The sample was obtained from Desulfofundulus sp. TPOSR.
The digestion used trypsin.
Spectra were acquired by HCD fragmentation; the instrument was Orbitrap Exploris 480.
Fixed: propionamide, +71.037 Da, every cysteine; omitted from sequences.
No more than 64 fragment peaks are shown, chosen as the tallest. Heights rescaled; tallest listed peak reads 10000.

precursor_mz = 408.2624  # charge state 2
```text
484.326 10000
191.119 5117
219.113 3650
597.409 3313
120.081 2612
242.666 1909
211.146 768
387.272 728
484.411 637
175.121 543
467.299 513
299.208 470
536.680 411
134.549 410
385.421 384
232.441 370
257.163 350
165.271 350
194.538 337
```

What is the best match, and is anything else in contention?
AFLPLVR
Confidence: very high

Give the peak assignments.
120.081: imm F, 175.121: y1, 191.119: a2, 211.146: int LP, 219.113: b2, 242.666: y4++, 257.163: y2-NH3, 299.208: y5++, 387.272: y3, 467.299: y4-NH3, 484.326: y4, 597.409: y5

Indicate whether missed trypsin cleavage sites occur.
No, none.

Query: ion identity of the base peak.
At m/z 484.326: y4, corresponding to the last 4 residues (PLVR), charge 1+.

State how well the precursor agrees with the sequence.
The calculated m/z is 408.2605, so the error is +4.6 ppm.

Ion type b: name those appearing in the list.
b2.